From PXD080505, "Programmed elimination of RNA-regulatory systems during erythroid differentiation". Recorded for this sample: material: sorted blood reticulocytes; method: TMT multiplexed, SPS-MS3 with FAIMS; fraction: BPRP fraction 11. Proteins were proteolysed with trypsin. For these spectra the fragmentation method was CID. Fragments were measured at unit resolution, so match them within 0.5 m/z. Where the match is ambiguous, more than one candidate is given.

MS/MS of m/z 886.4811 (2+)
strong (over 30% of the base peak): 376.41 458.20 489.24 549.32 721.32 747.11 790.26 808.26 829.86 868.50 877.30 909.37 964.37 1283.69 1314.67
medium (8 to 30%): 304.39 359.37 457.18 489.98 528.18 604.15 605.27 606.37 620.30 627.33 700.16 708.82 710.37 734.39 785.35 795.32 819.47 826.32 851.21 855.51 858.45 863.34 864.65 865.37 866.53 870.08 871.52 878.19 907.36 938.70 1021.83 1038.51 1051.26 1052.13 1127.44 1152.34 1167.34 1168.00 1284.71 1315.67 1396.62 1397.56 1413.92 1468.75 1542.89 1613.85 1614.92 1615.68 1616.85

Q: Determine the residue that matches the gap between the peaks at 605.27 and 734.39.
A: Gap: 129.12 | Match: glutamate (E) | Residue mass: 129.04

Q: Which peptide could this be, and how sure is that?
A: {"[TMT6plex]-EVFEETGFDIK[TMT6plex]": 0.99}

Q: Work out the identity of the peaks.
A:
359.37	b1 or y1-NH3
376.41	y1
458.20	b2
489.24	y2
604.15	y3
605.27	b3
606.37	b3 iso1
734.39	b4
808.26	y5
863.34	b5
877.30	prec-H2O²⁺
909.37	y6
964.37	b6
1038.51	y7
1167.34	y8
1283.69	b9
1284.71	b9 iso1
1314.67	y9
1315.67	y9 iso1
1396.62	b10
1397.56	b10 iso1
1413.92	y10

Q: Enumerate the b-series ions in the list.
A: b2, b3, b4, b5, b6, b9 and b10.

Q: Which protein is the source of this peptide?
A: m7GpppN-mRNA hydrolase (DCP2, Q8IU60, Homo sapiens), residues 144 to 154 (shared; other genes: 1).

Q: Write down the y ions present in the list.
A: y1, y2, y3, y5, y6, y7, y8, y9 and y10.

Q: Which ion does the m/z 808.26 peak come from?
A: The identity of the m/z 808.26 peak is y5: the last 5 residues (GFDIK), charge 1+.